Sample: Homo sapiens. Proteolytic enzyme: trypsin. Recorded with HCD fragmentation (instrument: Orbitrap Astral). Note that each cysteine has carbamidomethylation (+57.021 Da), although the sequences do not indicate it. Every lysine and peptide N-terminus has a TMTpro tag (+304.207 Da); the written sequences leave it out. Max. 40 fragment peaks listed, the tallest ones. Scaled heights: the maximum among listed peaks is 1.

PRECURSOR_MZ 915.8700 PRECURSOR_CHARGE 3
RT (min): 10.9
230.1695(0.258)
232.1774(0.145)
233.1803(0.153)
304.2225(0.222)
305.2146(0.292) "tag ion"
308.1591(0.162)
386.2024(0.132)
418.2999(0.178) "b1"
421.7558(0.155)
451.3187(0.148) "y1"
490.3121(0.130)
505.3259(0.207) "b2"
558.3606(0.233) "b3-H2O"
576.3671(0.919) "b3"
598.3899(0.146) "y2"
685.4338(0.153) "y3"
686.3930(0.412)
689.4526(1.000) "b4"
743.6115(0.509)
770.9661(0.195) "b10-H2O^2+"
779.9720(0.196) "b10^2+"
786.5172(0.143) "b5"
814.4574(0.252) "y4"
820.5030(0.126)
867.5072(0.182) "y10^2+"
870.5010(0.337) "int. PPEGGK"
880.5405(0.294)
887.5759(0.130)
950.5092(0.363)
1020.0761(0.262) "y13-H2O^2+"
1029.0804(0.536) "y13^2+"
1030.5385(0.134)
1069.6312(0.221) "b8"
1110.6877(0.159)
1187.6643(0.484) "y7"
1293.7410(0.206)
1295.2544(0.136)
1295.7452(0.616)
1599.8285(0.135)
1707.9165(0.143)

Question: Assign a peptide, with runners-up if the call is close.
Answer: LSALPPEGGKPYLESFK
Conf.: high

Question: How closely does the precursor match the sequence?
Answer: Error -1.9 ppm vs. calculated m/z 915.8718.

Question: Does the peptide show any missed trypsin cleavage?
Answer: Missed sites: 0.

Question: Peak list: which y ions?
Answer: y1, y2, y3, y4, y7, y10 and y13.